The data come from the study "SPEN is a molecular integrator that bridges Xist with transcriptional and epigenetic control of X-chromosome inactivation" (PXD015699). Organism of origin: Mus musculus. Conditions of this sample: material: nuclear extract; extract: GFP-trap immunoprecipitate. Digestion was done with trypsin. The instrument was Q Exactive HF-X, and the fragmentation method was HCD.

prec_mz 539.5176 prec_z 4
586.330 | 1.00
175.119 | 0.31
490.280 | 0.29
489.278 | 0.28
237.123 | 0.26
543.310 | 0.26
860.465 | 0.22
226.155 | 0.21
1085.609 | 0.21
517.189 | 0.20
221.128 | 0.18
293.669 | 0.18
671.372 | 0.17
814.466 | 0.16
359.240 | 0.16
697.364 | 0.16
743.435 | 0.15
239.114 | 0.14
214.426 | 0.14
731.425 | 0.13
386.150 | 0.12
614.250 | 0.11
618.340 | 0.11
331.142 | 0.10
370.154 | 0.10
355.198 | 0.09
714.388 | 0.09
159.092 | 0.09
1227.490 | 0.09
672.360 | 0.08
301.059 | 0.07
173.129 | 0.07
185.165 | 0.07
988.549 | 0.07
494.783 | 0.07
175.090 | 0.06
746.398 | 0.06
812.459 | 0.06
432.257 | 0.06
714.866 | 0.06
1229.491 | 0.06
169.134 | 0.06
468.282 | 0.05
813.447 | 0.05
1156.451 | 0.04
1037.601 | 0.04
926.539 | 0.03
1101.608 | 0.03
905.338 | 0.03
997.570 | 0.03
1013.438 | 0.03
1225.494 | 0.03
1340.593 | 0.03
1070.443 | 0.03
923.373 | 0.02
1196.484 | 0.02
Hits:
- HTMM[Oxidation]FSATFPKEIQMLAR (70%)
- HTM[Oxidation]MFSATFPKEIQMLAR (30%)
Neutral mass: 2154.041 Da
Labelled peaks for the first candidate: 175.119 y1; 239.114 b2; 355.198 PKE internal; 359.240 y3; 370.154 b3; 468.282 PKEI internal; 490.280 y4; 494.783 y8++; 517.189 b4; 543.310 y9++; 618.340 y5; 731.425 y6; 746.398 y13++; 860.465 y7; 923.373 b8; 1070.443 b9; 1085.609 y9